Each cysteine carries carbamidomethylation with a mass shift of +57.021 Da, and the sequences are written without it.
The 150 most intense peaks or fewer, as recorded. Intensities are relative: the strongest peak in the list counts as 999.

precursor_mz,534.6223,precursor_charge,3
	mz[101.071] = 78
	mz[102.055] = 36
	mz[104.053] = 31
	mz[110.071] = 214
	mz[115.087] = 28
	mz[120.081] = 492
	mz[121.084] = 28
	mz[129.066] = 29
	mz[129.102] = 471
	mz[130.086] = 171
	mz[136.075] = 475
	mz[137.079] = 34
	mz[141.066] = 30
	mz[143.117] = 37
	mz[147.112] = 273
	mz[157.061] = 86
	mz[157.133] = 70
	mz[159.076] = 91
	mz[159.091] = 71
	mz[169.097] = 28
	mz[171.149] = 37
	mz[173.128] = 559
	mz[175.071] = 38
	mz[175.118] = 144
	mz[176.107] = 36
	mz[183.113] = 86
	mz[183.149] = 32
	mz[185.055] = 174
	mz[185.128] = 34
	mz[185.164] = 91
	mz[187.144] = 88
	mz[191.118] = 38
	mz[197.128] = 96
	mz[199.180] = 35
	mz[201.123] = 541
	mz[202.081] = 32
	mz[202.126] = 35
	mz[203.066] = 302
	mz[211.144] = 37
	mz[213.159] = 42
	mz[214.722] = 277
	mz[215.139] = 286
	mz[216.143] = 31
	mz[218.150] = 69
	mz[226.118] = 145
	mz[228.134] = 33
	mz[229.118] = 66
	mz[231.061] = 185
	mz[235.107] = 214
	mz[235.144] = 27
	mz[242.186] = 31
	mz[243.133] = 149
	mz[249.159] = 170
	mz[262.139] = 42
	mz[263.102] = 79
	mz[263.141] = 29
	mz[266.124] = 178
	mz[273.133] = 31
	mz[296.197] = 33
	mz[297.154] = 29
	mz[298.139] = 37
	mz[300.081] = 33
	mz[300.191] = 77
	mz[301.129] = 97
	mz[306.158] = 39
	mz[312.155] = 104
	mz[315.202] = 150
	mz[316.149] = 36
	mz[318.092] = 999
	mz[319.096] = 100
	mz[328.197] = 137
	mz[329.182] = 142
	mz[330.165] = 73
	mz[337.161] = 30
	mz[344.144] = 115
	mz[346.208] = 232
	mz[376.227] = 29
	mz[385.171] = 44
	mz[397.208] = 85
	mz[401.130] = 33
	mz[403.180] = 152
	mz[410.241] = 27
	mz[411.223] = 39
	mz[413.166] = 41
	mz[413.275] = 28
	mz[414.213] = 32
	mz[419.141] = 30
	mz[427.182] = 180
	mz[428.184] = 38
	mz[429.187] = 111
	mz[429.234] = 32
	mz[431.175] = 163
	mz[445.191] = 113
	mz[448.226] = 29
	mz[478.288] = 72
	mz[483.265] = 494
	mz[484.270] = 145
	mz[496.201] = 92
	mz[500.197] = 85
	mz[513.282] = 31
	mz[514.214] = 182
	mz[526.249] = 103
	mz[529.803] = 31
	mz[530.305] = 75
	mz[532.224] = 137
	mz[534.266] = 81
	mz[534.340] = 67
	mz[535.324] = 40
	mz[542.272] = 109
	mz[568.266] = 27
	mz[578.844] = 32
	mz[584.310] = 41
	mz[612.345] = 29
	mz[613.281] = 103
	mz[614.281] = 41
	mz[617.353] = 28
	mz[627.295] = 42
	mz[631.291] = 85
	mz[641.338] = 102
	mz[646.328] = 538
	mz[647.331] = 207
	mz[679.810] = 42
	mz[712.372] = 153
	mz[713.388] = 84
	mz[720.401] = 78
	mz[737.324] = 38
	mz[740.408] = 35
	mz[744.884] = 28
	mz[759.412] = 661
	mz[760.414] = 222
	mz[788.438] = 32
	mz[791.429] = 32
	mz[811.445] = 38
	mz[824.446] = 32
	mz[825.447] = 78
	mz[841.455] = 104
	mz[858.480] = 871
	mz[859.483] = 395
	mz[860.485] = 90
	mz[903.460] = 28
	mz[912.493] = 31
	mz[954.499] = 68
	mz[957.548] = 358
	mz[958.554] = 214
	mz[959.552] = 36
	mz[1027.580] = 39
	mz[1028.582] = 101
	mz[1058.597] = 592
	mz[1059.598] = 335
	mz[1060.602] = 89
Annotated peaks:
147.112: y(1) +K
218.150: y(2) +A
346.208: y(3) +Q
483.265: y(4) +H
646.328: y(5) +Y
759.412: y(6) +L
858.480: y(7) +V
957.548: y(8) +V
1058.597: y(9) +T
529.803: y(9)++
744.884: y(13)++
201.123: b(2) +IS
316.149: b(3) +D
431.175: b(4) +D
129.102: y(1)-H2O
130.086: y(1)-NH3
328.197: y(3)-H2O
329.182: y(3)-NH3
841.455: y(7)-NH3
183.113: b(2)-H2O
298.139: b(3)-H2O
413.166: b(4)-H2O
526.249: b(5)-H2O
627.295: b(6)-H2O
173.128: a(2)
403.180: a(4)
175.071: int(SD-CO)
185.055: int(SD-H2O)
185.164: int(VL-CO)
187.144: int(IT-CO)
197.128: int(IT-H2O)
203.066: int(SD)
213.159: int(VL)
215.139: int(IT)
229.118: int(DI)
231.061: int(DD)
266.124: int(HQ)
273.133: int(YH-CO)
300.081: int(SDD-H2O)
300.191: int(TVV)
301.129: int(YH)
312.155: int(DIT-H2O)
318.092: int(SDD)
330.165: int(DIT)
337.161: int(HQA)
344.144: int(DDI)
413.275: int(ITVV)
414.213: int(LYH)
429.187: int(YHQ)
429.234: int(DITV)
445.191: int(DDIT)
513.282: int(VLYH)
542.272: int(LYHQ)
101.071: imm. Q
110.071: imm. H
136.075: imm. Y
137.079: imm. Y isotope
202.126: b(2) isotope
216.143: int(IT) isotope
319.096: int(SDD) isotope
484.270: y(4) isotope
647.331: y(5) isotope
760.414: y(6) isotope
859.483: y(7) isotope
860.485: y(7) 2nd isotope
958.554: y(8) isotope
959.552: y(8) 2nd isotope
1059.598: y(9) isotope
1060.602: y(9) 2nd isotope
Sequence: ISDDITVVLYHQAK, probability 0.99
Mods: none; Chemical formula: C72H116N18O23; Bonds covered: 13 of 13; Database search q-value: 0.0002; Observed mass: 1600.845 Da

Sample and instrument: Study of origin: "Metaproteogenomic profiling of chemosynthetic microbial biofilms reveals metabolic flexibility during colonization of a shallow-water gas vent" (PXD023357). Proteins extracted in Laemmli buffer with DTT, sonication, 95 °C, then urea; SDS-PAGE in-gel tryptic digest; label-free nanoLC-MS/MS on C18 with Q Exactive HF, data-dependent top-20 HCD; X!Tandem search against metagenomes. Conditions of this sample: organism: microbial mat metagenome (Epsilon- and Gammaproteobacteria); material: filamentous microbial biofilm; setting: shallow-water marine gas vent, about 3 m depth; extract: total protein, Laemmli buffer and urea, in-gel trypsin digest; method: label-free nanoLC-MS/MS, C18, Q Exactive HF, data-dependent acquisition. The proteins were cleaved with trypsin.